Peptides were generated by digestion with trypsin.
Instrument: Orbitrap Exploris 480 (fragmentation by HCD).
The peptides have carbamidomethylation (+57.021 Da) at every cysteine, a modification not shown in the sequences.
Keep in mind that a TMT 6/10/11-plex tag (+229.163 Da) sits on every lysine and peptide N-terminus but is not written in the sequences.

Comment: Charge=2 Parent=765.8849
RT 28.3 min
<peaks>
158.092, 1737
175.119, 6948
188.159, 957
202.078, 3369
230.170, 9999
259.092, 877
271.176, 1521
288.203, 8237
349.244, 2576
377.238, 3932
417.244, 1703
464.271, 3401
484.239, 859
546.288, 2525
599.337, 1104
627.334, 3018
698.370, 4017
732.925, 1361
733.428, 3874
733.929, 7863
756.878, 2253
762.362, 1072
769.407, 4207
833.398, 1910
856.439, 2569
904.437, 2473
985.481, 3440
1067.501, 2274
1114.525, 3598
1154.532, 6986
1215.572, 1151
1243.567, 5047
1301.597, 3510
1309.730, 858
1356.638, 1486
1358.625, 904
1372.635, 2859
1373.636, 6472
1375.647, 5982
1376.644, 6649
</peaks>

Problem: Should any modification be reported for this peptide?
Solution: No, there is none to report.

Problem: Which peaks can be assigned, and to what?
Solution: y1-NH3+ 158.092 | y1+ 175.119 | whole tag 230.170 | internal-EE 259.092 | y2-NH3+ 271.176 | y2+ 288.203 | a1+ 349.244 | b1+ 377.238 | y3+ 417.244 | b2+ 464.271 | y4+ 546.288 | a3+ 599.337 | b3+ 627.334 | b4+ 698.370 | precursor-H2O++ 756.878 | y6+ 762.362 | b5+ 769.407 | y7+ 833.398 | b6+ 856.439 | y8+ 904.437 | b7+ 985.481 | y9+ 1067.501 | b8+ 1114.525 | y10+ 1154.532 | a9+ 1215.572 | b9+ 1243.567

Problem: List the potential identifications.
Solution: FSYAASEEELR (very high)

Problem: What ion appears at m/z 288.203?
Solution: m/z 288.203 is y2+: the last 2 residues (LR), charge 1+.

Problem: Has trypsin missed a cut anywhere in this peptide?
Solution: No missed sites.

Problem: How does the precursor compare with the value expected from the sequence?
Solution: The theoretical m/z is 765.8855, which gives an error of -0.8 ppm.